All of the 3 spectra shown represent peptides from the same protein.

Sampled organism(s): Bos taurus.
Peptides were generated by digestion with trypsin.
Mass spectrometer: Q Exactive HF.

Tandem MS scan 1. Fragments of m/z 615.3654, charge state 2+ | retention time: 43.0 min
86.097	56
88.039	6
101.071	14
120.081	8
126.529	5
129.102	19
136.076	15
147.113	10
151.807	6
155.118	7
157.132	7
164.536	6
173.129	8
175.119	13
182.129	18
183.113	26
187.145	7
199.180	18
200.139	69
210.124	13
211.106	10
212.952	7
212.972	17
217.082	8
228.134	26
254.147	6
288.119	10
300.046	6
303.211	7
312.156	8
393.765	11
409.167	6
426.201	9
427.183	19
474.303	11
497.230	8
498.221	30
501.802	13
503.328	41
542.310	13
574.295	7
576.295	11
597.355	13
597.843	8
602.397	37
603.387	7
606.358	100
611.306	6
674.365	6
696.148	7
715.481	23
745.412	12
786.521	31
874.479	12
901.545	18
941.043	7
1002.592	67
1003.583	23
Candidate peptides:
- QVTDALVSLRK | 99%
Peak assignments:
parent-H2O++ 606.358
a2 200.139
y9 1002.592
L/I immonium 86.097
y4 503.328
y5 602.397
y7 786.521
b5-NH3 498.221
b2 228.134
y6 715.481
b4-NH3 427.183
y1-H2O 129.102
y8 901.545
a1 101.071
b2-H2O 210.124
y9++ 501.802
b10++ 542.310
y7++ 393.765
b2-NH3 211.106
y1 147.113
int TDA 288.119
b4-H2O 426.201
int TD 217.082
b5-H2O 497.230
b3-NH3 312.156
y2 303.211
b6-NH3 611.306
D immonium 88.039

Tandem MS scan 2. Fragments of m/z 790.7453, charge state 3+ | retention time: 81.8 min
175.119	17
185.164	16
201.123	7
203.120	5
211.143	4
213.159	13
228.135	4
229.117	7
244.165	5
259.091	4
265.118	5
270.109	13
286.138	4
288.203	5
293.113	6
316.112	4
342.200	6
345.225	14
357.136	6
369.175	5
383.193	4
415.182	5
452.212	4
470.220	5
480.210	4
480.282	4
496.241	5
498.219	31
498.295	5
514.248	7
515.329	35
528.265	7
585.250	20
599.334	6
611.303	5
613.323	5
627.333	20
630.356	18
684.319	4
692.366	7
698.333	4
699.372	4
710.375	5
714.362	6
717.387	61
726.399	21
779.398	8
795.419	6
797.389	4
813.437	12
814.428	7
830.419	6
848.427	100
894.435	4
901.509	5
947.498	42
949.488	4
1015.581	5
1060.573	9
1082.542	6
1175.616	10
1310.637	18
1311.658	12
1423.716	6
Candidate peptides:
- LVEEGVVSPGDLDLVMSDGLGLR | 99%
Peak assignments:
y8 848.427
y7 717.387
y9 947.498
y5 515.329
int PGDLD 498.219
b7 726.399
b6 627.333
y6 630.356
b13 1310.637
y1 175.119
a2 185.164
y3 345.225
int PGD 270.109
b2 213.159
b8 813.437
y11 1175.616
y10 1060.573
y15++ 779.398
int VE 229.117
b5 528.265
int VE-CO 201.123
b8-H2O 795.419
b3 342.200
b14 1423.716
a6 599.334
y8-H2O 830.419
b11 1082.542
int VEEG 415.182
y5-NH3 498.295
y6-NH3 613.323
int PGDLDL 611.303
y2 288.203
int EEG 316.112
int GLG 228.135
int PGDL 383.193
int EE 259.091
int EGV 286.138
y7-H2O 699.372
b10-H2O 949.488

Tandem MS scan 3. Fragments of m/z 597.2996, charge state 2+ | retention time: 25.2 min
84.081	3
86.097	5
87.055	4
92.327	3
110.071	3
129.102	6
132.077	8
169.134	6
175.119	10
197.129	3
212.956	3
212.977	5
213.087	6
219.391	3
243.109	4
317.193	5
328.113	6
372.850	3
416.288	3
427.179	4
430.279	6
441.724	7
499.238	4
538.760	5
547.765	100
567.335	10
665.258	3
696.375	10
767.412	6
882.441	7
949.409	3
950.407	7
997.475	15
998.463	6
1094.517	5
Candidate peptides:
- VPDDAEHLAAR | 99%
Peak assignments:
y10++ 547.765
y9 997.475
y6 696.375
y1 175.119
y5 567.335
y8++ 441.724
y8 882.441
int PDD 328.113
a2 169.134
y7 767.412
int PD 213.087
y4 430.279
y3 317.193
y10-H2O++ 538.760
y10 1094.517
L/I immonium 86.097
y9++ 499.238
b4 427.179
b2 197.129
H immonium 110.071

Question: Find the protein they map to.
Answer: Lambda-crystallin homolog (CRYL1, Q8SPX7).

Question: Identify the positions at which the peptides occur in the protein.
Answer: QVTDALVSLRK (44-54), LVEEGVVSPGDLDLVMSDGLGLR (212-234), VPDDAEHLAAR (291-301).

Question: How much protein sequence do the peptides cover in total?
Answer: Coverage: 45 of 321 residues, 14%.